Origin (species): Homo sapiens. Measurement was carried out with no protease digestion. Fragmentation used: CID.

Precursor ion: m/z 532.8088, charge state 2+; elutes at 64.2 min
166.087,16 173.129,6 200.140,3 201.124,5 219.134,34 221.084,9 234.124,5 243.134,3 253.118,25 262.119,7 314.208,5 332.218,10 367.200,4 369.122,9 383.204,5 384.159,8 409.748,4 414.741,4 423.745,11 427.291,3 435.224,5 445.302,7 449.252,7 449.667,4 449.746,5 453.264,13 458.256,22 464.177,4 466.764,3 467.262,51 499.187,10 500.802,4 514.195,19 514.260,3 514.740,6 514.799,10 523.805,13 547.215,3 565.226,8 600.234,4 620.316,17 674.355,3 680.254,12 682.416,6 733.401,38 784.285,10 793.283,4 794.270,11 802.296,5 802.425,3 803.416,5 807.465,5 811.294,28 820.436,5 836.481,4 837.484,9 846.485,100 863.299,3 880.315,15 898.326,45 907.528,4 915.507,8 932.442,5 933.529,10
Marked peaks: y2 +SL 219.13, y3 +L 332.22, y4 +I 445.30, y7 +FSQ 807.47, b5 620.32, b6 +I 733.40, b6++ 367.20, b7 +L 846.49, b7++ 423.75, b8++ +S 467.26, y2-H2O 201.12, y3-H2O 314.21, y4-H2O 427.29, b7-H2O++ 414.74, b8-H2O 915.51, b8-H2O++ 458.26, precursor-H2O++ 523.81
Candidate sequences: {"TRFSQILSL": "99%"}
Modifications: none
Mass error: +0.4 ppm
Explained intensity: 46%
From protein: Unconventional myosin-XVIIIa (MYO18A, Q92614)
Protein positions: 554-562
Species: Homo sapiens
Neutral mass: 1063.603 Da
Residues the ladder does not order: T1-R2, F3-Q5
Likely also present: NFDSTDMSF/2 at m/z 532.21, with y1 166.09, y2 253.12, b2 262.12, y3 384.16, b4 464.18, y4 499.19, b5 565.23, y5 600.23, b6 680.25, y7 802.30, b7 811.29, b8 898.33